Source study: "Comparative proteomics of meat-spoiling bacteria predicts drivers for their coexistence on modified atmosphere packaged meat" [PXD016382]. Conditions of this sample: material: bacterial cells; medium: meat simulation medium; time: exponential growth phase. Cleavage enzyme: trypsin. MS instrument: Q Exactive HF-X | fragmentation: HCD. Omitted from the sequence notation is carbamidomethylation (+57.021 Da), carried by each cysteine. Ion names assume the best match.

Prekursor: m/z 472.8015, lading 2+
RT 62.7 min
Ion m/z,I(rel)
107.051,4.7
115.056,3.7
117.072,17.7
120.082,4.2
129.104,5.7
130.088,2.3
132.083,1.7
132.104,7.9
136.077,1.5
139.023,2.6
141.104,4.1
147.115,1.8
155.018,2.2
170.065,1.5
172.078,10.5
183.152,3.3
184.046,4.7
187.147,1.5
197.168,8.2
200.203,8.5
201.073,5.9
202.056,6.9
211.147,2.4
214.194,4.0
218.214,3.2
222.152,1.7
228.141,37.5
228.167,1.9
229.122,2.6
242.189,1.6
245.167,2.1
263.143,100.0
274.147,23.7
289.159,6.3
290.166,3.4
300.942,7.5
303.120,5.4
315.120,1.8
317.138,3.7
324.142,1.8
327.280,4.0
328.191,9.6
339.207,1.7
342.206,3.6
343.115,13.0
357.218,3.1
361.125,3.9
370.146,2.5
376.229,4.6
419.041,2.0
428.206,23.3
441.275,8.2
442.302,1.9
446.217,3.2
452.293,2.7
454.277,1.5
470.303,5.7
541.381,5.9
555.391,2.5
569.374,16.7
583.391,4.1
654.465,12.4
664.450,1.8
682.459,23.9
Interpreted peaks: 263.143 y_2 +PF, 376.229 y_3 +L, 242.189 b_2 +KI, 357.218 b_3 +D, 470.303 b_4 +L, 569.374 b_5 +V, 682.459 b_6 +L, 339.207 b_3-18, 452.293 b_4-18, 664.450 b_6-18, 214.194 a_2, 541.381 a_5, 654.465 a_6, 328.191 DLV internal, 342.206 IDL internal, 441.275 IDLV internal, 120.082 imm(F)
Suggested sequence: KIDLVLPF (prob. 0.98)
Monoisotopic mass: 943.5743 Da; Error: +15.0 ppm; Bond coverage: 5 of 7; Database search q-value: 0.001; Protein: D-alanine aminotransferase (dat, A0A7Z8CYZ4); Protein positions: 57-64; Protein's organism: Carnobacterium divergens; Peptide ends: one end was not made by the enzyme; Order not shown by the fragments: K1-I2, P7-F8